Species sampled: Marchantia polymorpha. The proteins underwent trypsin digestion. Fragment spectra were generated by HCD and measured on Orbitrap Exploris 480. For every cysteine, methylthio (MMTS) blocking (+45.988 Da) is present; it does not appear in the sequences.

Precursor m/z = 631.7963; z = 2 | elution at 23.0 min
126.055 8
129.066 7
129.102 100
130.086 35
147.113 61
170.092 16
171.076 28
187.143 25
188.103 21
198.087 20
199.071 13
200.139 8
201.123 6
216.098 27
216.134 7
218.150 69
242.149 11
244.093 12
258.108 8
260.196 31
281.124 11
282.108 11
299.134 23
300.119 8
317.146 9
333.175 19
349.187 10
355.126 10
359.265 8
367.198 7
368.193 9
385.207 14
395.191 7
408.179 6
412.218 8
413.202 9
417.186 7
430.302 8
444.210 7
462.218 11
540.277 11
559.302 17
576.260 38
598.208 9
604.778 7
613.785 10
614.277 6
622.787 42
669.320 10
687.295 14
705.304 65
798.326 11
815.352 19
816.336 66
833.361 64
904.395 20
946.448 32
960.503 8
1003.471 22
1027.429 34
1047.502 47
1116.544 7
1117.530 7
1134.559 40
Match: QSTLQENEDAK - 0.99
Modified residues: none; Formula: C50H83N15O23; Calculated monoisotopic mass: 1261.5786 Da; Precursor mass error: -0.5 ppm; Bond coverage: 9 of 10; Source protein: Rubisco LSMT substrate-binding domain-containing protein (AXG93_4876s1110, A0A176WC59); Residues the ladder does not order: Q1-S2
Peak annotations: 129.102: y1-H2O | 218.150: y2 | 816.336: y7-NH3 | 705.304: y6 | 833.361: y7 | 147.113: y1 | 1047.502: y9 | 622.787: precursor-H2O^2 | 576.260: y5 | 130.086: y1-NH3 | 1027.429: b9-H2O | 946.448: y8 | 216.098: b2 | 299.134: b3-H2O | 188.103: a2 | 198.087: b2-H2O | 333.175: y3 | 815.352: y7-H2O | 687.295: y6-H2O | 199.071: b2-NH3 | 244.093: int(EN) | 540.277: b5-H2O | 462.218: y4 | 242.149: int(LQ) | 669.320: b6-H2O | 413.202: b4-NH3 | 317.146: b3 | 258.108: int(QE) | 300.119: b3-NH3 | 200.139: y2-H2O | 412.218: b4-H2O | 444.210: y4-H2O | 417.186: y7^2 | 201.123: y2-NH3 | 408.179: y7-H2O^2
Apparently also in the isolation window: KSSSANEEAVLK (2+), giving 216.134: b2 | 260.196: y2 | 359.265: y3 | 430.302: y4 | 904.395: b9 | 960.503: y9 | 1003.471: b10 | 1116.544: b11 | 1134.559: y11